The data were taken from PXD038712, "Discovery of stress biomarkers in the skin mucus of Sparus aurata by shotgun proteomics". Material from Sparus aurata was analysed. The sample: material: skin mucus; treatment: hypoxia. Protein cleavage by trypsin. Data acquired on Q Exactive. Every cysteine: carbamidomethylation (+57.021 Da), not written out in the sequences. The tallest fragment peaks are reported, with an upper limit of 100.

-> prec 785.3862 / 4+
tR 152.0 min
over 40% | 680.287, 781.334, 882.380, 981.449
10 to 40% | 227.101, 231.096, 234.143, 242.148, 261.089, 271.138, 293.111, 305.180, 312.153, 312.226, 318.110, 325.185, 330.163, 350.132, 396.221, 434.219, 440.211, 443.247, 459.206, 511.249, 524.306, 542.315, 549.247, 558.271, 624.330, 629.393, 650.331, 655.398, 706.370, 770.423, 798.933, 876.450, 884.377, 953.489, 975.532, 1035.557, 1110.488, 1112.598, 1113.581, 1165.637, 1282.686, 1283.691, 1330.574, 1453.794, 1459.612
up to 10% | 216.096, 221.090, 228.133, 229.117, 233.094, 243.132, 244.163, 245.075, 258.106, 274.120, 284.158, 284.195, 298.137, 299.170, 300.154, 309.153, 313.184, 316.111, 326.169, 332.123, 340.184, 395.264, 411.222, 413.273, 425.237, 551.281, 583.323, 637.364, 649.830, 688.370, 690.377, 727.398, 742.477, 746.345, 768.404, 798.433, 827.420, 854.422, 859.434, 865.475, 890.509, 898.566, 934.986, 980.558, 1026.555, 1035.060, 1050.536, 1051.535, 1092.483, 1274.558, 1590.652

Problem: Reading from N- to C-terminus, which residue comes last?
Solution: Lysine, i.e. K.

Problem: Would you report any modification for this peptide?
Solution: No reportable modification.

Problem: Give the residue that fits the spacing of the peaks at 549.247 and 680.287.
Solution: Measured gap 131.040 versus residue mass 131.040: a match to methionine (M).

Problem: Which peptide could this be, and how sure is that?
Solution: VIVTEIDPINALQAAMEGYEVTTMDEASK
Certainty: 99%
Alternative assignments: none found

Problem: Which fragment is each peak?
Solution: {"221.090": "internal GY", "228.133": "internal IN", "229.117": "internal ID", "231.096": "internal TE", "233.094": "internal TM", "234.143": "y2", "242.148": "internal LQ", "243.132": "internal EI", "245.075": "internal DE", "261.089": "internal ME", "271.138": "internal QAA", "274.120": "internal AAM", "293.111": "internal YE", "299.170": "internal INA", "305.180": "y3", "312.153": "internal VTE-H2O", "312.226": "b3", "313.184": "internal ALQ", "316.111": "internal DEA", "318.110": "internal MEG", "325.185": "internal PIN", "326.169": "internal IDP", "330.163": "internal VTE", "332.123": "internal AME", "350.132": "internal EGY", "395.264": "b4-H2O", "396.221": "internal PINA", "413.273": "b4", "434.219": "y4", "440.211": "internal DPIN", "443.247": "internal IVTE", "459.206": "internal TEID", "524.306": "b5-H2O", "542.315": "b5", "549.247": "y5", "637.364": "internal PINALQ", "655.398": "b6", "680.287": "y6", "770.423": "b7", "781.334": "y7", "882.380": "y8", "980.558": "b9", "981.449": "y9", "1092.483": "y10-H2O", "1110.488": "y10", "1165.637": "b11", "1330.574": "y12", "1459.612": "y13", "1590.652": "y14"}

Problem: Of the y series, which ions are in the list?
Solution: y2, y3, y4, y5, y6, y7, y8, y9, y10, y12, y13 and y14.

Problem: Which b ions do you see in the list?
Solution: b3, b4, b5, b6, b7, b9 and b11.